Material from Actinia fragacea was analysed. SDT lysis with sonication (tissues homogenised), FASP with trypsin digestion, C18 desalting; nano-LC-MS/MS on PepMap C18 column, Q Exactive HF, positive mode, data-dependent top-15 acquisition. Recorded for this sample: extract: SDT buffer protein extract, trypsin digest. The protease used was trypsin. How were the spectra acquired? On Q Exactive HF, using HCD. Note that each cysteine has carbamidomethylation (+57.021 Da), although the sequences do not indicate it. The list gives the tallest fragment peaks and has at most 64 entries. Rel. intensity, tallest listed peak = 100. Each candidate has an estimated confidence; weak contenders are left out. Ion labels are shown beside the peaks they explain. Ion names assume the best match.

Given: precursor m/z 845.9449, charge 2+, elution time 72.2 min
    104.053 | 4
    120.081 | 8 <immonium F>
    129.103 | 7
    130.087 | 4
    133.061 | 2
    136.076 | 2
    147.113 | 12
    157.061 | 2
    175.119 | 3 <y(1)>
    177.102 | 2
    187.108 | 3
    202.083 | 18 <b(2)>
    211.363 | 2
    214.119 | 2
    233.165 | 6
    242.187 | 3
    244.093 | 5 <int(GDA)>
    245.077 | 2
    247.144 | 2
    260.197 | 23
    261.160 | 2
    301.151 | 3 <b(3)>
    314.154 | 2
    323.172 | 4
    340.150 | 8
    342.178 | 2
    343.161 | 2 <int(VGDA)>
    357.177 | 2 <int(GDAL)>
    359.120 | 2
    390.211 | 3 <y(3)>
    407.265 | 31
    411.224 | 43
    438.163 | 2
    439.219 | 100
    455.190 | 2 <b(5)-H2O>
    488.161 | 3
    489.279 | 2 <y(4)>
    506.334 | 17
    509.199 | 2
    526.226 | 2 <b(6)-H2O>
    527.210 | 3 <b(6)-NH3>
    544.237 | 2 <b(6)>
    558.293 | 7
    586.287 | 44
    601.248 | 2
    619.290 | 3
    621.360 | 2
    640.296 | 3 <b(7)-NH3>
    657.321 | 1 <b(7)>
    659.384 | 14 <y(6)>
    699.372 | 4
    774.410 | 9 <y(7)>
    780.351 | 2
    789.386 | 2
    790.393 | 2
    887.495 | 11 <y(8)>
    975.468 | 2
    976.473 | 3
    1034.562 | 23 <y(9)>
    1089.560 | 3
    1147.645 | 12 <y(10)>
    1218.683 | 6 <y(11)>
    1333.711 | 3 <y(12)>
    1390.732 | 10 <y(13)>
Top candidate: SNVGDALFLDGLVNTR - near certain
Mods: none; Elemental formula: C73H119N21O25; Share of listed intensity explained: 29%; Bonds covered: 12 of 15; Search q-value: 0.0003; Protein match: glutamyl aminopeptidase (LOC116299877, A0A6P8I8R5); Protein positions: 473-488; Specificity: one end was not made by the enzyme